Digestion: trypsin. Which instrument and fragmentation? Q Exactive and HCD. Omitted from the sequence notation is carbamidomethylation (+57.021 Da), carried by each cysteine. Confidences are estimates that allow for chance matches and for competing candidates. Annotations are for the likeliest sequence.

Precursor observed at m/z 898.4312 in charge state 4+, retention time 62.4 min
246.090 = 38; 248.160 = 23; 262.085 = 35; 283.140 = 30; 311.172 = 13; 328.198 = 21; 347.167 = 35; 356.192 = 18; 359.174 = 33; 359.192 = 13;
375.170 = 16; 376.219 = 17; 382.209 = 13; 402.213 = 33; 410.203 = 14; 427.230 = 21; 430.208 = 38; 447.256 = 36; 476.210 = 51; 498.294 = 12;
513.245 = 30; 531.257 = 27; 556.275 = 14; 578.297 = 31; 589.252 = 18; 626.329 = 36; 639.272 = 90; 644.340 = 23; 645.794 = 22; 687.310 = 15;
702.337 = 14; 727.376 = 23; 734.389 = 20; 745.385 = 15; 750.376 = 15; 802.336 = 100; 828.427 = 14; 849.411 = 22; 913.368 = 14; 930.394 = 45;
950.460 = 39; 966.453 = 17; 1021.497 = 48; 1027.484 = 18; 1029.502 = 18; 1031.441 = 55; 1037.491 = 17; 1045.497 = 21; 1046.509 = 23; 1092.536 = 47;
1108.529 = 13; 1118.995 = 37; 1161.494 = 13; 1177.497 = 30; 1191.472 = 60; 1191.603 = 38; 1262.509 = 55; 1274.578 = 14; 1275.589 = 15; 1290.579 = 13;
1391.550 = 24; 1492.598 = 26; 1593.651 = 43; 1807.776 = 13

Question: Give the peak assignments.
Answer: 347.167 y3 +DGR, 476.210 y4 +E, 639.272 y5 +Y, 802.336 y6 +Y, 930.394 y7 +Q, 1031.441 y8 +T, 1191.472 y9 +C, 1262.509 y10 +A, 1391.550 y11 +E, 1492.598 y12 +T, 1593.651 y13 +T, 1807.776 y15 +TI, 1118.995 y19^2+, 356.192 b4, 427.230 b5 +A, 556.275 b6 +E, 687.310 b7 +M, 1045.497 b11, 913.368 y7-NH3, 410.203 b5-NH3, 1027.484 b11-H2O, 328.198 a4, 262.085 internal-CT, 283.140 internal-PQG, 359.192 internal-TSIG, 382.209 internal-VPQG, 430.208 internal-PQGF, 531.257 internal-PQGFT, 626.329 internal-PVPQGF, 644.340 internal-PQGFTI, 1046.509 b11 isotope

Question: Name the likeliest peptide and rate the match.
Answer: GANLAEMTSIGLPVPQGFTITTEACTQYYEDGR
Match confidence: 99%
Not ruled out: -

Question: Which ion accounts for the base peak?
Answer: m/z 802.336: y6, the last 6 residues (YYEDGR), charge 1+.

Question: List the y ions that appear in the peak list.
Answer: y3, y4, y5, y6, y7, y8, y9, y10, y11, y12, y13, y15 and y19.